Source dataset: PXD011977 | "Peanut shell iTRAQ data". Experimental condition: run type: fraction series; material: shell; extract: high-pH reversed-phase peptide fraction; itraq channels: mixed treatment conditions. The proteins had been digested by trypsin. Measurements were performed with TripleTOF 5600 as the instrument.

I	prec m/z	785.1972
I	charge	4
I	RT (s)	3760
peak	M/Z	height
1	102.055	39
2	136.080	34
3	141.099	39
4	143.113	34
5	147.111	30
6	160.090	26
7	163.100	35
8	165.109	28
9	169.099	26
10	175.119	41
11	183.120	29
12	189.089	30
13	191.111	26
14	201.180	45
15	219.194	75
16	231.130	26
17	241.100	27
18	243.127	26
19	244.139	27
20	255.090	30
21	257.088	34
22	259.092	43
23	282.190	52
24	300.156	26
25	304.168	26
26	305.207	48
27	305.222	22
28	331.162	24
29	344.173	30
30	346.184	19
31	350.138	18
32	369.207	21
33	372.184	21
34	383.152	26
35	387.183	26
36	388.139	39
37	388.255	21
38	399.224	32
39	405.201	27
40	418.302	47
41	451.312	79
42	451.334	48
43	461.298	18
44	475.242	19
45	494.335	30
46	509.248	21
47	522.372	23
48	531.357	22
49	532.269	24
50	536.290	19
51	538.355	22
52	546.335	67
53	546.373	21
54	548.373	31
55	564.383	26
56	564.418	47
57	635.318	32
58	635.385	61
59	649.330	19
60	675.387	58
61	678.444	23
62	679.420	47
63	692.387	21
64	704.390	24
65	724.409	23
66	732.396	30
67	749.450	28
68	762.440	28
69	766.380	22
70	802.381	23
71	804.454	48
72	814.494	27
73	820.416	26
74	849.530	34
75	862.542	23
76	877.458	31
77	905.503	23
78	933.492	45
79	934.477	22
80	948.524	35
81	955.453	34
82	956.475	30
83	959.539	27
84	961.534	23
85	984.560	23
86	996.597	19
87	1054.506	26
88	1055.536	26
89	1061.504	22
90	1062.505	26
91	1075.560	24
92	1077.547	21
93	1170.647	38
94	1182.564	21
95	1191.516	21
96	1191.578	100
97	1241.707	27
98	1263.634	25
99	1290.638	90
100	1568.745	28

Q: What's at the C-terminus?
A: That is lysine (K).

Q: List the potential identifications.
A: (ac)-AK(itraq8)EEEEEVPAILVLASSFGIDIK(itraq8) - secure

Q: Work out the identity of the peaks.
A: 102.055 [immonium E], 451.312 [y1], 675.387 [b3], 679.420 [y3], 804.454 [b4], 849.530 [y5], 933.492 [b5], 984.560 [b15^2], 996.597 [y6], 1062.505 [b6], 1170.647 [y8], 1191.578 [b7], 1241.707 [y9], 1290.638 [b8]

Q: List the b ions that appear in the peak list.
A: b3, b4, b5, b6, b7, b8 and b15.

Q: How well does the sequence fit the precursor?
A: Using the theoretical m/z of 785.1915, one obtains an error of +7.3 ppm.

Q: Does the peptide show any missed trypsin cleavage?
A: 1 (after K2).